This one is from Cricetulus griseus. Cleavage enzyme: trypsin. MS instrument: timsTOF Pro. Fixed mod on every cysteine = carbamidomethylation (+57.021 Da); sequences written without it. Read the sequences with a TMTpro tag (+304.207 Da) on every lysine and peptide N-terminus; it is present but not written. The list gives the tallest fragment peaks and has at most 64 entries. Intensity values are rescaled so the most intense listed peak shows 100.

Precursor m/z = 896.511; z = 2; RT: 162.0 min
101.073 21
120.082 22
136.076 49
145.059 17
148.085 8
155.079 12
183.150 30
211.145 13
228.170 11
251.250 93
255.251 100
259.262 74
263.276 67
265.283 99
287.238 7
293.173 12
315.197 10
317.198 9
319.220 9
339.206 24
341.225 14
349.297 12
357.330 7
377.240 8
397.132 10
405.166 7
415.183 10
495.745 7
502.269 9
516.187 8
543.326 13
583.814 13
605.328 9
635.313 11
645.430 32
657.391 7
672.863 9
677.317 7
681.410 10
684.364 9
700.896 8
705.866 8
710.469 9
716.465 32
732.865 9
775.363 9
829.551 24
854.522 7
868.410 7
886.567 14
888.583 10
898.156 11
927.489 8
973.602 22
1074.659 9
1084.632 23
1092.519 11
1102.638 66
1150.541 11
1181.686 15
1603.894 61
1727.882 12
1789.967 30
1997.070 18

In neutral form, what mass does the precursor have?
(m/z − 1.00728) × 2 = 1791.007 Da.

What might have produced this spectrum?
VLQALGSEPIQYAV
Confidence: 99%

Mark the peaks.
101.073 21 unknown
120.082 22 unknown
136.076 49 imm(Y)
145.059 17 unknown
148.085 8 unknown
155.079 12 unknown
183.150 30 unknown
211.145 13 unknown
228.170 11 unknown
251.250 93 unknown
255.251 100 unknown
259.262 74 unknown
263.276 67 unknown
265.283 99 unknown
287.238 7 unknown
293.173 12 unknown
315.197 10 unknown
317.198 9 unknown
319.220 9 unknown
339.206 24 internal PIQ
341.225 14 unknown
349.297 12 unknown
357.330 7 unknown
377.240 8 unknown
397.132 10 unknown
405.166 7 unknown
415.183 10 unknown
495.745 7 unknown
502.269 9 internal PIQY
516.187 8 unknown
543.326 13 unknown
583.814 13 unknown
605.328 9 unknown
635.313 11 unknown
645.430 32 b(3)
657.391 7 unknown
672.863 9 unknown
677.317 7 unknown
681.410 10 unknown
684.364 9 unknown
700.896 8 unknown
705.866 8 unknown
710.469 9 unknown
716.465 32 b(4)
732.865 9 unknown
775.363 9 unknown
829.551 24 b(5)
854.522 7 unknown
868.410 7 unknown
886.567 14 b(6)
888.583 10 unknown
898.156 11 unknown
927.489 8 unknown
973.602 22 b(7)
1074.659 9 unknown
1084.632 23 b(8)-H2O
1092.519 11 unknown
1102.638 66 b(8)
1150.541 11 unknown
1181.686 15 b(9)-H2O
1603.894 61 b(12)
1727.882 12 unknown
1789.967 30 unknown
1997.070 18 unknown

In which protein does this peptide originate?
Unconventional myosin-Ic (Myo1c, A0A8C2M4C8), residues 910 to 923.

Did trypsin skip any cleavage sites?
There are none.

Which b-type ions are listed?
b3, b4, b5, b6, b7, b8 and b12.

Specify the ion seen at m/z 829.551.
m/z 829.551 = b(5); the first 5 residues (VLQAL), charge 1+.